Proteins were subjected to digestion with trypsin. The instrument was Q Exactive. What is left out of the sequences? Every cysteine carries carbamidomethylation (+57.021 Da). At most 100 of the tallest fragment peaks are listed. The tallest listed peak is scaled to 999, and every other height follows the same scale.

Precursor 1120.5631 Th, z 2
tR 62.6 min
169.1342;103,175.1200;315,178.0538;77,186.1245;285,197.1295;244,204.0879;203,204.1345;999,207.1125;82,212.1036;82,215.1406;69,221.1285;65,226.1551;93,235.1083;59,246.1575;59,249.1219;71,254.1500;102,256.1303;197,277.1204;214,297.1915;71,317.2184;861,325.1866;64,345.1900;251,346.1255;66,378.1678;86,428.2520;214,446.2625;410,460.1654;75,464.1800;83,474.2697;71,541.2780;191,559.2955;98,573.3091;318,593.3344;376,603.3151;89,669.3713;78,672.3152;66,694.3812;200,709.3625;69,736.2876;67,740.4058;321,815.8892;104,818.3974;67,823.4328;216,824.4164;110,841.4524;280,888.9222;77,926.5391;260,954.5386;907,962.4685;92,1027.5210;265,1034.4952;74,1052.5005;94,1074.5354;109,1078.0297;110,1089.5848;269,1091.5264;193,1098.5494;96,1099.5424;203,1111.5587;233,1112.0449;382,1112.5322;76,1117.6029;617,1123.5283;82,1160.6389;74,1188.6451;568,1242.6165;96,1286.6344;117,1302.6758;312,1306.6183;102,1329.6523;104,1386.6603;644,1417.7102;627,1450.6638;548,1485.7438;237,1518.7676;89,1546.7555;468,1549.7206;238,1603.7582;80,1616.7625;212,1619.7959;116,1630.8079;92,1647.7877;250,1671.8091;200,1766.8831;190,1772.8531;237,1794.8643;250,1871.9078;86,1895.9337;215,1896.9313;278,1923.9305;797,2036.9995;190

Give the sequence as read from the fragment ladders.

The neutral mass calculated from the precursor m/z 1120.5631 and charge 2+ is 2239.112 Da.

The y series goes from the C-terminus, and its starting value is water plus a proton (19.018):
y2 204.1345: +185.1167 = possibly G + K (order not shown)
y3 317.2184: +113.0839 = L/I
y4 446.2625: +129.0441 = E
y5 593.3344: +147.0719 = F
y6 694.3812: +101.0468 = T
y7 823.4328: +129.0516 = E
y9 1052.5005: +229.0677 = possibly D + N (order not shown)
y10 1123.5283: +71.0278 = A
y? 1895.9337: +772.4054 = unidentified residues
MH+ exceeds the last y ion by 344.19, corresponding to unidentified residues

b ladder, read from the N-terminal end, beginning with a proton (1.007):
b? 345.1900: +344.1827 = unidentified residues
b? 669.3713: +324.1813 = unidentified residues
b? 740.4058: +71.0345 = A
b? 841.4524: +101.0466 = T
b? 954.5386: +113.0862 = L/I
b? 1117.6029: +163.0643 = Y
b? 1188.6451: +71.0422 = A
b? 1302.6758: +114.0307 = N
b? 1417.7102: +115.0344 = D
b? 1546.7555: +129.0453 = E
b? 1647.7877: +101.0322 = T
b? 1794.8643: +147.0766 = F
b? 2036.9995: +242.1352 = possibly E + L/I, or K + N (order not shown)
End of the b ladder to MH+ - H2O: 185.11 = possibly G + K (order not shown)

What the steps support is (344.1827 Da)(324.1813 Da)ATLYANDETFEL(185.1167 Da); they leave the rest open. Leu and Ile weigh the same, so both are written L.

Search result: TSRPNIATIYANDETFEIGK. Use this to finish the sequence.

- TSR: calculated 344.181, observed 344.1827
- PNI: calculated 324.180, observed 324.1813
- GK: calculated 185.116, observed 185.1167
Its calculated mass is 2239.112 Da, and the precursor gives 2239.112.

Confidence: 0.99
Identified fragments: {"y2": 204.1345, "y3": 317.2184, "y4": 446.2625, "y5": 593.3344, "y6": 694.3812, "y7": 823.4328, "y9": 1052.5005, "y10": 1123.5283, "y17": 1895.9337, "b3": 345.1900, "b6": 669.3713, "b7": 740.4058, "b8": 841.4524, "b9": 954.5386, "b10": 1117.6029, "b10^2": 559.2955, "b11": 1188.6451, "b12": 1302.6758, "b13": 1417.7102, "b13^2": 709.3625, "b14": 1546.7555, "b15": 1647.7877, "b15^2": 824.4164, "b16": 1794.8643, "b17": 1923.9305, "b17^2": 962.4685, "b18": 2036.9995, "y2-18": 186.1245, "y4-18": 428.2520, "y9-18": 1034.4952, "b15-17^2": 815.8892, "b16-18^2": 888.9222, "a9": 926.5391, "a11": 1160.6389, "a14": 1518.7676, "a16": 1766.8831, "precursor-18^2": 1111.5587, "precursor-17^2": 1112.0449, "internal TI-18": 197.1295, "internal YA-28": 207.1125, "internal PN": 212.1036, "internal TI": 215.1406, "internal TF-28": 221.1285, "internal YA": 235.1083, "internal TF": 249.1219, "internal FE": 277.1204, "internal PNI": 325.1866, "internal DET": 346.1255, "internal ETF": 378.1678, "internal NDET": 460.1654, "internal YAND": 464.1800, "y17 M+1": 1896.9313}